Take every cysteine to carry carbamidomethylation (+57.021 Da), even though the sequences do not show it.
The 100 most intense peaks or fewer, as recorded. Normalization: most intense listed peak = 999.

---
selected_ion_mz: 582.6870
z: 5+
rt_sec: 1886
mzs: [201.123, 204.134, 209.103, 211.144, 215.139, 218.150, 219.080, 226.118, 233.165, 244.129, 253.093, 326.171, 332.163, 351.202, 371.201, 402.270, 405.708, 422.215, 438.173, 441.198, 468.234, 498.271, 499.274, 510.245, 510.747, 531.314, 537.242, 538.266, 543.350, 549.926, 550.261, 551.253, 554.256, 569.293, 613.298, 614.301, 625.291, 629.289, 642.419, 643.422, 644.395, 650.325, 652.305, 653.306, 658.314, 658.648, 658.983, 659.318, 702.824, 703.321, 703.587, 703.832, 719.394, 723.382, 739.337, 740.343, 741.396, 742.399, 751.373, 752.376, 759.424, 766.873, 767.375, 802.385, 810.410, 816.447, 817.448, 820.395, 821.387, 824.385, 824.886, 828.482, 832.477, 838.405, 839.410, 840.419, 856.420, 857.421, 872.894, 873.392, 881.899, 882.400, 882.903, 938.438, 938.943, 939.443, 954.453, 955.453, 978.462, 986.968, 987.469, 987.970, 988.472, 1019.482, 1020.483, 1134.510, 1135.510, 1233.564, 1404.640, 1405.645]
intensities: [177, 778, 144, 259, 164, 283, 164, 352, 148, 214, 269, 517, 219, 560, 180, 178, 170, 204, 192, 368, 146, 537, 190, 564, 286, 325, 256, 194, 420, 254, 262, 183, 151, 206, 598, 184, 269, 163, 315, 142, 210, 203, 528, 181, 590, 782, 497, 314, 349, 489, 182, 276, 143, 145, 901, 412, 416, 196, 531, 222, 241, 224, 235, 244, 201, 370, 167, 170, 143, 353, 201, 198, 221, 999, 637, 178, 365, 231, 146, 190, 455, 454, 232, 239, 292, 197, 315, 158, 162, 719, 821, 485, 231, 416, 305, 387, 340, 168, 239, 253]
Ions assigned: y2 +GK 204.134, y3 +F 351.202, y4 +F 498.271, y5 +D 613.298, y6 +K 741.396, y6++ 371.201, y7 +D 856.420, y8 +Y 1019.482, y8++ 510.245, y9 +D 1134.510, y12 +GNV 1404.640, y12++ 702.824, y13++ +K 766.873, y14++ +D 824.385, y14+++ 549.926, y15++ +D 881.899, y16++ +L 938.438, y17++ +P 986.968, y17+++ 658.314, b8 838.405, y6-H2O 723.382, y15-H2O++ 872.894, y15-NH3++ 873.392, b8-H2O 820.395, a8 810.410, internal HA 209.103, internal PL 211.144, internal TL 215.139, internal DK 244.129, internal DH 253.093, internal PLD 326.171, internal HANV 422.215, internal DHAN 438.173, internal PLDD 441.198, internal KDFF 538.266, internal PLDDK 569.293, y4 isotope 499.274, y8++ isotope 510.747, y14+++ isotope 550.261, y5 isotope 614.301, y17+++ isotope 658.648, y17+++ 2nd isotope 658.983, y17+++ 3rd isotope 659.318, y12++ isotope 703.321, y6 isotope 742.399, y13++ isotope 767.375, y14++ isotope 824.886, b8 isotope 839.410, b8 2nd isotope 840.419, y7 isotope 857.421, y15++ isotope 882.400, y15++ 2nd isotope 882.903, y16++ isotope 938.943, y16++ 2nd isotope 939.443, y17++ isotope 987.469, y17++ 2nd isotope 987.970, y17++ 3rd isotope 988.472, y8 isotope 1020.483, y9 isotope 1135.510, y12 isotope 1405.645
Proposed sequence: VSTLDHANVPLDDKGNVDYDKDFFGK
Conf.: 99%
Error: +3.7 ppm | Share of listed intensity explained: 67% | Cleavages seen: 15 of 25 | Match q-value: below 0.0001 | Protein's organism: Aliivibrio salmonicida | Neutral mass: 2908.399 Da
Further peaks fit a co-eluting peptide: KLTTVVADTGDIEAIAK/3 at m/z 582.33, with y2 218.150, y4 402.270, y5 531.314, b5 543.350, b6 642.419, y6 644.395, y7 759.424, y8 816.447, b8 828.482

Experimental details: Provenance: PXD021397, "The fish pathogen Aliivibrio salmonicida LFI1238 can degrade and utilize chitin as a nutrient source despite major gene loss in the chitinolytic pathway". The sample under study is from Aliivibrio salmonicida LFI1238. Sample details: strain: LFI1238; medium: minimal medium with 1% beta-chitin as sole carbon source; time: mid-exponential phase. Cleaved with trypsin. Acquisition details: instrument Q Exactive, fragmentation HCD.